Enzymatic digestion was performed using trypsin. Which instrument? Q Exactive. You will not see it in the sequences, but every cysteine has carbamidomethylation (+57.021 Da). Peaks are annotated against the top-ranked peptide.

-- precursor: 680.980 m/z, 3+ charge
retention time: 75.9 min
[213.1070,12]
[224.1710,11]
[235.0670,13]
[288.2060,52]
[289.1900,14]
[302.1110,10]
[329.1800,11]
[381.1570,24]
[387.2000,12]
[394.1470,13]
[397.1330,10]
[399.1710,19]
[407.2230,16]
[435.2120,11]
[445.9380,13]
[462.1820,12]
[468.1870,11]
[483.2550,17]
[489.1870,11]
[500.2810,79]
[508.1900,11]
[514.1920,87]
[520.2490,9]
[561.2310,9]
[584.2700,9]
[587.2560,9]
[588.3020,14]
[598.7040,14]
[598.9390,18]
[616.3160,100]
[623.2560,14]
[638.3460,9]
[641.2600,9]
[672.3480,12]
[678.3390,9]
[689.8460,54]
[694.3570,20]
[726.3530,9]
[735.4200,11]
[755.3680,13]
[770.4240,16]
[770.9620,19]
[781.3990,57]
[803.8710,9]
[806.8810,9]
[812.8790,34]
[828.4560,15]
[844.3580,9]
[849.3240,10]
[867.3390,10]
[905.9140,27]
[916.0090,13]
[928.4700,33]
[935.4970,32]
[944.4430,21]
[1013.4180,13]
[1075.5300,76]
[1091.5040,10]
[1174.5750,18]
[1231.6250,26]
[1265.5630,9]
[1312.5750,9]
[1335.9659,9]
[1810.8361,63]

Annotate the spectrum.
288.2060 = y2, 302.1110 = internal WD, 399.1710 = b3-H2O, 483.2550 = y4-NH3, 500.2810 = y4, 514.1920 = b4-H2O, 616.3160 = y11 2+, 689.8460 = y12 2+, 694.3570 = y6, 755.3680 = y13 2+, 781.3990 = y7, 803.8710 = y14-H2O 2+, 812.8790 = y14 2+, 849.3240 = b7-H2O, 867.3390 = b7, 905.9140 = y15 2+, 928.4700 = y8, 1075.5300 = y9, 1231.6250 = y11, 1810.8361 = y15

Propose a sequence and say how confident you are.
{"ETWDMFGVFFSGHPDLR": 0.99}

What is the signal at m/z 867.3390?
Ion: b7. m/z: 867.3390. Corresponds to the first 7 residues (ETWDMFG), charge 1+.